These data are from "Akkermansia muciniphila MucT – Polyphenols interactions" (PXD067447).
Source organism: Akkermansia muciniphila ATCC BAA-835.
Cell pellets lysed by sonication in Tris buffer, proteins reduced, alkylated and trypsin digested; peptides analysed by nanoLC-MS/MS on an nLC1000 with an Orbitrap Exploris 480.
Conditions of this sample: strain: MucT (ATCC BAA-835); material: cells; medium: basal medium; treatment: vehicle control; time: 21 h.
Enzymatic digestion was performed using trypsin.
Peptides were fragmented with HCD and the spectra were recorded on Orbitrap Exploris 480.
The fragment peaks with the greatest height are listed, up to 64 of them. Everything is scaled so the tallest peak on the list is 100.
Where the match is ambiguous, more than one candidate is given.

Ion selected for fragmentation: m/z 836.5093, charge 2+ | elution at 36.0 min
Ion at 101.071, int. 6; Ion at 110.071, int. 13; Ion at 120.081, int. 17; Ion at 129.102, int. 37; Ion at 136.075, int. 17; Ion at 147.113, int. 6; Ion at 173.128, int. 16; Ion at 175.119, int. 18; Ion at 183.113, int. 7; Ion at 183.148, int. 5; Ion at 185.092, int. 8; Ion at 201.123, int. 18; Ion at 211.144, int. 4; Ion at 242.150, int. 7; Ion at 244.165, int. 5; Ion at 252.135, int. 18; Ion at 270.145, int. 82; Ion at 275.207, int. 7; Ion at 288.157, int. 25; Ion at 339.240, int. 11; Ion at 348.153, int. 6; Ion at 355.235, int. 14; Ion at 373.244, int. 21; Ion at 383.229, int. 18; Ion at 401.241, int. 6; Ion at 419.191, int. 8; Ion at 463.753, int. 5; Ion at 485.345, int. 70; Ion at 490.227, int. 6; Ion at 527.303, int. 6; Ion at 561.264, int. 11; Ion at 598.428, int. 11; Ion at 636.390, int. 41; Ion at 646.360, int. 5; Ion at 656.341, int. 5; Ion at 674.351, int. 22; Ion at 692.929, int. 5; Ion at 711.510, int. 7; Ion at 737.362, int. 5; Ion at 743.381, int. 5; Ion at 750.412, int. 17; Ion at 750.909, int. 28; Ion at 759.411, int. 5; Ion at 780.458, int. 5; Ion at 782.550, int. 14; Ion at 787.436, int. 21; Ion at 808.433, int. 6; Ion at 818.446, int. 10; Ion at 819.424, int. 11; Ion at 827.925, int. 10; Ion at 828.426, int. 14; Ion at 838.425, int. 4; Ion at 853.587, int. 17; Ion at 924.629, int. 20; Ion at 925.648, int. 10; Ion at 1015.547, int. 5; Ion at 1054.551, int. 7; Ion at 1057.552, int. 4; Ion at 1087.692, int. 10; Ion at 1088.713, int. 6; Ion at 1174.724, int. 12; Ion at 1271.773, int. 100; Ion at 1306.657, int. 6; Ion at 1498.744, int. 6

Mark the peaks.
y1 147.113, y2 275.207, y4 485.345, y5 598.428, y6 711.510, y7 782.550, y8 853.587, y9 924.629, y10 1087.692, y11 1174.724, y12 1271.773, y12^2+ 636.390, y13^2+ 692.929, b2 201.123, b3 288.157, b4 401.241, b8 819.424, y1-H2O 129.102, b2-H2O 183.113, b3-H2O 270.145, b4-H2O 383.229, a2 173.128, a4 373.244, int. LP-CO 183.148, int. PS 185.092, int. LP 211.144, int. PLK 339.240, int. PSY 348.153, int. PSYA 419.191, int. PSYAA 490.227, int. PSYAAA 561.264, immonium Y 136.075

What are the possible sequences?
ISSLPSYAAALIPLKK (99%)

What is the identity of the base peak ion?
Peak m/z 1271.773 -> y12: the last 12 residues (PSYAAALIPLKK), charge 1+.